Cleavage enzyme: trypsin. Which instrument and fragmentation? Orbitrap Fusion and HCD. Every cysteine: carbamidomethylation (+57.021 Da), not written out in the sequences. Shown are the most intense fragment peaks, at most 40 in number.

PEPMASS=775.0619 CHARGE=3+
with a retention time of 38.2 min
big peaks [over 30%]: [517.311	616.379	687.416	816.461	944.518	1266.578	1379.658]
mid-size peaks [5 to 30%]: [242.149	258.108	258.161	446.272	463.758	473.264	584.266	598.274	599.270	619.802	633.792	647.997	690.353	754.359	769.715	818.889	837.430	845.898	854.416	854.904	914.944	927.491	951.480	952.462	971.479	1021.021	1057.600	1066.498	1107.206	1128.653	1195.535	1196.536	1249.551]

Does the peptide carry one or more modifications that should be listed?
None.

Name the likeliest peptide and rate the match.
VYRDGVFNDEAIQEAVATVAR (99%)

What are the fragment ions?
int. IQ = 242.149; int. QE = 258.108; y4 = 446.272; y9-H2O²⁺ = 463.758; y5 = 517.311; b10²⁺ = 598.274; y6 = 616.379; b11²⁺ = 633.792; y7 = 687.416; b6 = 690.353; b13²⁺ = 754.359; y8 = 816.461; b14²⁺ = 818.889; b7 = 837.430; b15-NH3²⁺ = 845.898; b15²⁺ = 854.416; y9-NH3 = 927.491; y9 = 944.518; b8 = 951.480; y10 = 1057.600; b9 = 1066.498; y11 = 1128.653; b10 = 1195.535; b10 isotope = 1196.536; b11-NH3 = 1249.551; b11 = 1266.578; b12 = 1379.658